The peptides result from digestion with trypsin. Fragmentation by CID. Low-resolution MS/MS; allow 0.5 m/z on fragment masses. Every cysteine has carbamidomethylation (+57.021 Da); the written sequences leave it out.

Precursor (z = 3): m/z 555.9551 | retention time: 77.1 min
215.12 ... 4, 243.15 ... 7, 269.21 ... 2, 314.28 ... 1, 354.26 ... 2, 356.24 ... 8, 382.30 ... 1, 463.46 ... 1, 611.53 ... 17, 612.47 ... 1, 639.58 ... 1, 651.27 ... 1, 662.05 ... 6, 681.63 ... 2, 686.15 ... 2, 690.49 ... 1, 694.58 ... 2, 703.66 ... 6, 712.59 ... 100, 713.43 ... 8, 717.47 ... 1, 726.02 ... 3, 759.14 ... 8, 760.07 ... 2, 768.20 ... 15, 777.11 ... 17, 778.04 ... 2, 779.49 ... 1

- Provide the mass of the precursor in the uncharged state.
  (m/z − 1.00728) × 3 = 1664.843 Da.

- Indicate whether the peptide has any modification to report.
  No, none to report.

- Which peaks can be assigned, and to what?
  a2 215.12; b2 243.15; y4^2+ 269.21; y10^2+ 611.53; y11^2+ 662.05; y12^2+ 712.59; y13-H2O^2+ 768.20; y13^2+ 777.11

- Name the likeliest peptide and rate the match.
  IETTPDMVQNVYKK - 99%

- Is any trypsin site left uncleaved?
  1 found, after K13.

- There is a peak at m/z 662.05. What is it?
  The peak at m/z 662.05 comes from y11^2+, that is, the last 11 residues (TPDMVQNVYKK), charge 2+.

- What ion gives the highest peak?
  m/z 712.59 corresponds to y12^2+, i.e. the last 12 residues (TTPDMVQNVYKK), charge 2+.

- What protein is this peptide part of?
  Aconitate hydratase A (leuC, Q6MJJ3, Bdellovibrio bacteriovorus), residues 5 to 18.